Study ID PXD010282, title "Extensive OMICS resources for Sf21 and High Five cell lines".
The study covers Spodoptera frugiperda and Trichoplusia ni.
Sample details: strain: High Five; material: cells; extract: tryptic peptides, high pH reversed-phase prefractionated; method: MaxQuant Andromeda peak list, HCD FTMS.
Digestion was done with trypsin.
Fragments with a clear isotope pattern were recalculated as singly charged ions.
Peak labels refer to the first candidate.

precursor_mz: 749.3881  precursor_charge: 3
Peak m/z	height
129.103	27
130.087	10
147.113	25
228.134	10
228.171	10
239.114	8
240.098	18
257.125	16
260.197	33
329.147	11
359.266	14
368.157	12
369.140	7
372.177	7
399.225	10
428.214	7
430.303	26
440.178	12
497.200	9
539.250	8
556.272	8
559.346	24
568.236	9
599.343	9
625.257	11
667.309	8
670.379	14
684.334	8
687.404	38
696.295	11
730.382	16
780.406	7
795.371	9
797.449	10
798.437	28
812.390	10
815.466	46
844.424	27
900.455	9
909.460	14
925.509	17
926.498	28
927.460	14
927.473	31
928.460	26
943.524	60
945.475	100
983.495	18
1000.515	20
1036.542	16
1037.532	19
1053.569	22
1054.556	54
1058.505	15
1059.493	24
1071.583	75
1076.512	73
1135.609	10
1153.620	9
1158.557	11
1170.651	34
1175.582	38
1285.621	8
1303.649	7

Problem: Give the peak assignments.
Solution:
| m/z | ion |
|---|---|
| 129.103 | y1-H2O |
| 130.087 | y1-NH3 |
| 147.113 | y1 |
| 228.134 | internal-VQ |
| 228.171 | b2 |
| 257.125 | internal-QQ |
| 260.197 | y2 |
| 329.147 | internal-QEA |
| 359.266 | y3 |
| 372.177 | internal-IEE |
| 428.214 | internal-QEAV |
| 430.303 | y4 |
| 559.346 | y5 |
| 599.343 | b5 |
| 670.379 | y6-NH3 |
| 687.404 | y6 |
| 730.382 | b6 |
| 797.449 | y7-H2O |
| 798.437 | y7-NH3 |
| 815.466 | y7 |
| 844.424 | b7 |
| 925.509 | y8-H2O |
| 926.498 | y8-NH3 |
| 927.460 | b8-H2O |
| 943.524 | y8 |
| 945.475 | b8 |
| 1053.569 | y9-H2O |
| 1054.556 | y9-NH3 |
| 1058.505 | b9-H2O |
| 1059.493 | b9-NH3 |
| 1071.583 | y9 |
| 1076.512 | b9 |
| 1153.620 | y10-NH3 |
| 1158.557 | b10-NH3 |
| 1170.651 | y10 |
| 1175.582 | b10 |
| 1285.621 | b11-H2O |
| 1303.649 | b11 |

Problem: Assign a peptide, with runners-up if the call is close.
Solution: VKIEEMNTMVQQQQEAVIK - 99%

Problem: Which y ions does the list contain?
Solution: y1, y2, y3, y4, y5, y6, y7, y8, y9 and y10.

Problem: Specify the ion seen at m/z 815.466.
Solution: The peak at m/z 815.466 comes from y7, that is, the last 7 residues (QQEAVIK), charge 1+.

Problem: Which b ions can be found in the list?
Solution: b2, b5, b6, b7, b8, b9, b10 and b11.